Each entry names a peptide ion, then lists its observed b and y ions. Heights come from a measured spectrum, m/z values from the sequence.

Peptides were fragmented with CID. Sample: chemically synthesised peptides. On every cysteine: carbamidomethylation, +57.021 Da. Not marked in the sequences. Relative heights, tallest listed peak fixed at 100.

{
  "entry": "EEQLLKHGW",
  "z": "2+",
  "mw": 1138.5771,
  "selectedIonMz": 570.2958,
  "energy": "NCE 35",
  "peak_mz": [1010.542, 935.495, 881.499, 878.473, 753.441, 741.414, 640.357, 613.319, 527.273, 505.775, 500.235, 468.251, 441.253, 439.740, 399.178, 387.151, 377.224, 371.211, 264.140, 262.119, 259.092, 205.097],
  "height": [4, 25, 16, 3, 53, 3, 72, 15, 100, 70, 20, 76, 47, 5, 67, 17, 1, 6, 1, 30, 9, 27],
  "label": ["y8", "b8", "y7", "b7", "y6", "b6", "y5", "b5", "y4", "y8++", "b4", "b8++", "y7++", "b7++", "y3", "b3", "y6++", "b6++", "y4++", "y2", "b2", "y1"]
}

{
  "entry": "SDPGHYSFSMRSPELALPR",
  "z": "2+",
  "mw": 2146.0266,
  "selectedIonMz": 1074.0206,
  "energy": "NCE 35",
  "peak_mz": [1972.922, 1944.975, 1875.869, 1847.922, 1790.901, 1762.785, 1691.748, 1653.842, 1578.664, 1490.778, 1449.622, 1403.746, 1352.569, 1265.537, 1256.678, 1169.646, 1109.436, 1038.605, 1030.505, 978.395, 924.465, 891.363, 882.504, 827.424, 795.472, 789.836, 745.893, 744.295, 725.314, 702.377, 698.420, 657.263, 633.272, 628.843, 585.327, 569.377, 555.221, 494.199, 489.701, 456.293, 385.256, 357.140, 300.119],
  "height": [6, 1, 5, 1, 4, 5, 9, 3, 31, 13, 4, 10, 3, 9, 7, 5, 6, 59, 38, 8, 49, 21, 60, 28, 31, 8, 12, 6, 7, 20, 13, 7, 6, 3, 14, 100, 9, 22, 2, 4, 4, 7, 1],
  "label": ["b18", "y17", "b17", "y16", "y15", "b16", "b15", "y14", "b14", "y13", "b13", "y12", "b12", "b11", "y11", "y10", "b10", "y9", "y18++", "b9", "y16++", "b8", "y8", "y14++", "y7", "b14++", "y13++", "b7", "b13++", "y12++", "y6", "b6", "b11++", "y11++", "y10++", "y5", "b10++", "b5", "b9++", "y4", "y3", "b4", "b3"]
}

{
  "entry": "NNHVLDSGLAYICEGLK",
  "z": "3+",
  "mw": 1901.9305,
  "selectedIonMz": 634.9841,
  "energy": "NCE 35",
  "peak_mz": [1297.654, 1210.614, 1184.569, 1123.582, 1066.560, 1021.506, 953.476, 950.469, 894.951, 882.439, 878.920, 837.385, 822.378, 793.867, 769.400, 729.346, 719.376, 693.331, 649.330, 606.292, 592.788, 578.305, 562.294, 533.784, 511.257, 477.242, 475.738, 465.220, 446.261, 441.723, 419.196, 366.152, 360.191, 317.218, 260.197, 233.114, 229.093, 223.634],
  "height": [1, 2, 10, 11, 3, 27, 29, 28, 13, 82, 100, 17, 32, 19, 5, 34, 77, 4, 60, 89, 99, 12, 10, 15, 98, 28, 75, 3, 24, 41, 9, 1, 5, 9, 5, 3, 4, 2],
  "label": ["b12", "y11", "b11", "y10", "y9", "b10", "y8", "b9", "y16++", "y7", "b16++", "b8", "b15++", "b14++", "y14++", "b13++", "y6", "b6", "b12++", "y5", "b11++", "b5", "y10++", "y9++", "b10++", "y8++", "b9++", "b4", "y4", "y7++", "b8++", "b3", "y6++", "y3", "y2", "b4++", "b2", "y4++"]
}

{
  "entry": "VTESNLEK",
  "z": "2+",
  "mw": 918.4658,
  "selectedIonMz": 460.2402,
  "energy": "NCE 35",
  "peak_mz": [820.405, 773.368, 719.357, 644.325, 590.314, 531.241, 503.282, 417.198, 389.239, 360.182, 330.166, 295.661, 276.155, 252.145, 201.123, 147.113],
  "height": [2, 20, 16, 12, 4, 5, 6, 11, 100, 8, 4, 1, 32, 3, 19, 27],
  "label": ["y7", "b7", "y6", "b6", "y5", "b5", "y4", "b4", "y3", "y6++", "b3", "y5++", "y2", "y4++", "b2", "y1"]
}

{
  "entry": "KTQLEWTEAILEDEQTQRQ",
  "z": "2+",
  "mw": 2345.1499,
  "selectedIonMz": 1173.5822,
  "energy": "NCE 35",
  "peak_mz": [1988.956, 1915.928, 1875.872, 1814.881, 1746.829, 1686.822, 1560.750, 1557.780, 1459.702, 1442.753, 1330.660, 1313.710, 1259.623, 1200.626, 1146.539, 1109.535, 1100.548, 1087.542, 1059.011, 1033.454, 1022.497, 1016.505, 958.468, 938.440, 904.412, 887.462, 789.385, 786.414, 779.393, 730.355, 660.342, 657.359, 630.315, 600.335, 544.275, 532.284, 471.293, 431.236, 358.208],
  "height": [5, 2, 12, 5, 36, 6, 43, 30, 26, 20, 47, 30, 33, 39, 100, 42, 29, 25, 5, 41, 2, 24, 3, 3, 38, 10, 57, 10, 1, 2, 13, 1, 1, 6, 1, 7, 3, 2, 1],
  "label": ["y16", "b16", "y15", "b15", "y14", "b14", "y13", "b13", "y12", "b12", "y11", "b11", "y10", "b10", "y9", "y18++", "b18++", "b9", "y17++", "y8", "b17++", "b8", "b16++", "y15++", "y7", "b7", "y6", "b6", "b13++", "y12++", "y5", "b11++", "y10++", "b5", "b9++", "y4", "b4", "y3", "b3"]
}

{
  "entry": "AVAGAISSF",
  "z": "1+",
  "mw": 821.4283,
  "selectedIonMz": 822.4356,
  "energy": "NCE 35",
  "peak_mz": [751.398, 657.357, 652.330, 581.293, 570.325, 524.271, 483.293, 453.234, 370.208, 340.150, 299.171, 253.118, 242.150],
  "height": [2, 100, 54, 18, 70, 11, 92, 36, 35, 6, 3, 4, 1],
  "label": ["y8", "b8", "y7", "y6", "b7", "y5", "b6", "y4", "b5", "y3", "b4", "y2", "b3"]
}

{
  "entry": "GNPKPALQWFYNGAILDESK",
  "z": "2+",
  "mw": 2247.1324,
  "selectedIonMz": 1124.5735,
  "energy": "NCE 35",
  "peak_mz": [1980.023, 1885.960, 1851.928, 1770.933, 1754.875, 1683.838, 1657.849, 1570.754, 1544.765, 1473.727, 1442.695, 1416.706, 1302.663, 1256.616, 1139.600, 1109.547, 1096.063, 1051.521, 1008.005, 992.531, 990.515, 946.484, 926.467, 885.970, 877.941, 842.422, 832.441, 829.428, 806.452, 785.880, 775.420, 737.367, 704.383, 678.393, 591.298, 565.309, 555.277, 494.272, 478.214, 397.219, 363.187],
  "height": [2, 14, 100, 9, 5, 8, 15, 13, 8, 2, 32, 7, 7, 18, 7, 19, 1, 4, 2, 10, 3, 14, 20, 1, 1, 1, 13, 1, 8, 1, 4, 1, 8, 4, 13, 3, 1, 1, 6, 1, 4],
  "label": ["y17", "b17", "y16", "b16", "y15", "y14", "b15", "y13", "b14", "b13", "y12", "b12", "b11", "y11", "b10", "y10", "y19++", "b19++", "b18++", "b9", "y17++", "y9", "y16++", "b16++", "y15++", "y14++", "y8", "b15++", "b8", "y13++", "y7", "b13++", "y6", "b7", "y5", "b6", "y10++", "b5", "y4", "b4", "y3"]
}